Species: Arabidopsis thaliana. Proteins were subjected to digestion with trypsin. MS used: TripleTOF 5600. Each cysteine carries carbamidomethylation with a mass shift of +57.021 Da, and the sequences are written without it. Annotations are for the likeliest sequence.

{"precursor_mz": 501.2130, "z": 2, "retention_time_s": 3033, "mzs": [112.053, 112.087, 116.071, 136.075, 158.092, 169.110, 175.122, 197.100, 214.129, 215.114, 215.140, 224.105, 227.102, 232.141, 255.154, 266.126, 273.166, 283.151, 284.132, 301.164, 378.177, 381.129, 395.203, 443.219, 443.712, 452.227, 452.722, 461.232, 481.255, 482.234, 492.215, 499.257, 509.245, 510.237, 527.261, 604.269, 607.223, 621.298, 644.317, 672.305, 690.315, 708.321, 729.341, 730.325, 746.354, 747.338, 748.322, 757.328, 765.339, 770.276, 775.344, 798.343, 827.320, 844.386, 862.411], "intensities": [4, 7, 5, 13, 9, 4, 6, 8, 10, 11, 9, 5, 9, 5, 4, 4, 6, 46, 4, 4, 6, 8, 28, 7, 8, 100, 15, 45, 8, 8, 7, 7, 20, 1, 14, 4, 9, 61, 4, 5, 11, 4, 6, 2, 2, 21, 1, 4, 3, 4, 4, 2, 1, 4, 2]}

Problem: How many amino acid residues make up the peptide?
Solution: 8 amino acid residues.

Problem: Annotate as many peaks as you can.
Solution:
- parent-H3PO4^2+, 452.227
- y5, 621.298
- b3-H3PO4, 283.151
- y3, 395.203
- y7-H3PO4, 747.338
- b5-H3PO4, 509.245
- imm. Y, 136.075
- y2-NH3, 215.114
- y6-H3PO4, 690.315
- b2, 214.129
- b5, 607.223
- y1-NH3, 158.092
- internal PE, 227.102
- b2-NH3, 197.100
- b3, 381.129
- imm. R-NH3, 112.087
- parent-H2O^2+, 492.215
- y1, 175.122
- y3-NH3, 378.177
- b7-H3PO4, 729.341
- b6-H3PO4, 672.305
- y2, 232.141
- b6, 770.276
- y5-NH3, 604.269
- b7, 827.320

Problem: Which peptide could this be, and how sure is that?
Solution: RGS[Phospho]PEYGR (confidence 0.99)

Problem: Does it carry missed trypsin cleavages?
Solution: Missed cleavages: 1; C-terminal to R1.

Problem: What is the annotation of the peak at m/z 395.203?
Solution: The signal at m/z 395.203 corresponds to y3, namely the last 3 residues (YGR), charge 1+.

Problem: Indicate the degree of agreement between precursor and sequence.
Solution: We calculate m/z 501.2137, so the error is -1.3 ppm.